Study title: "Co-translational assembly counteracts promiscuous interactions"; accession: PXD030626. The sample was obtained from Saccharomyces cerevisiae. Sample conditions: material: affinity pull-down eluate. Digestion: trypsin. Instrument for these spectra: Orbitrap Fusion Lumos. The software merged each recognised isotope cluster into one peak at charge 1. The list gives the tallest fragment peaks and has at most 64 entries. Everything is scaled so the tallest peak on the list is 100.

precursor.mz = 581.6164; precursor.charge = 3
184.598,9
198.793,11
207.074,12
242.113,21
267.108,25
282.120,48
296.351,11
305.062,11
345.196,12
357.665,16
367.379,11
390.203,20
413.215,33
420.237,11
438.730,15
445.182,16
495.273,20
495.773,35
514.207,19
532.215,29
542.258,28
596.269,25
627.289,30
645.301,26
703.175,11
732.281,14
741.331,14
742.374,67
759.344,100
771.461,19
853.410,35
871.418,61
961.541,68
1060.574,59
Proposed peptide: SGHYSINLESLEHEK
Probability correct: 99%
PTMs: none
Monoisotopic mass: 1741.8271 Da
Precursor mass error: +0.1 ppm
Backbone bonds with an ion: 9 of 14
Residues whose order the peaks leave open: S1-H3, S10-L11, H13-K15
Ion assignments:
184.598,9 none
198.793,11 none
207.074,12 none
242.113,21 none
267.108,25 EH internal
282.120,48 b3
296.351,11 none
305.062,11 none
345.196,12 none
357.665,16 none
367.379,11 none
390.203,20 none
413.215,33 y3
420.237,11 none
438.730,15 none
445.182,16 b4
495.273,20 none
495.773,35 none
514.207,19 b5-H2O
532.215,29 b5
542.258,28 y4
596.269,25 none
627.289,30 b6-H2O
645.301,26 b6
703.175,11 none
732.281,14 none
741.331,14 b7-H2O
742.374,67 y6
759.344,100 b7
771.461,19 none
853.410,35 y7-H2O
871.418,61 y7
961.541,68 none
1060.574,59 none